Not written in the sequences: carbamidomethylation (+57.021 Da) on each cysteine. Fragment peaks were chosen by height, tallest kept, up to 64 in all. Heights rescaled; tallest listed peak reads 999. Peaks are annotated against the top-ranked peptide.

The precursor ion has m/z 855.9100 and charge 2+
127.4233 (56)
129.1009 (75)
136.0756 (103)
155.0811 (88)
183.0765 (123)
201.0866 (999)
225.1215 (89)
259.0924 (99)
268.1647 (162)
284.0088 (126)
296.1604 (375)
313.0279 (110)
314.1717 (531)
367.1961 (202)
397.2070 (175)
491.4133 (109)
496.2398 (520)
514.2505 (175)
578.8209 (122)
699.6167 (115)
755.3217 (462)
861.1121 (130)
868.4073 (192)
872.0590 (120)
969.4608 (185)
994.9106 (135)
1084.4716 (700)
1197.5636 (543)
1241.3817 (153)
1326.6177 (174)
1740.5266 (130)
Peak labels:
m/z 397.2070: y3
m/z 755.3217: y6
m/z 868.4073: y7
m/z 969.4608: y8
m/z 1084.4716: y9
m/z 1197.5636: y10
m/z 1326.6177: y11
m/z 201.0866: b2
m/z 314.1717: b3
m/z 514.2505: b5
m/z 129.1009: y1-H2O
m/z 183.0765: b2-H2O
m/z 296.1604: b3-H2O
m/z 367.1961: b4-H2O
m/z 496.2398: b5-H2O
m/z 136.0756: imm Y
Suggested sequence: EAIAELDTLNEDSYK
ID confidence: near certain
Molecular formula: C73H115N17O30
Calculated monoisotopic mass: 1709.7996 Da
Error: +3.4 ppm
Bonds covered: 9 of 14
Organism: Homo sapiens
Neutral mass: 1709.805 Da

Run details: Sample source (organism): Homo sapiens. Ions fragmented via HCD.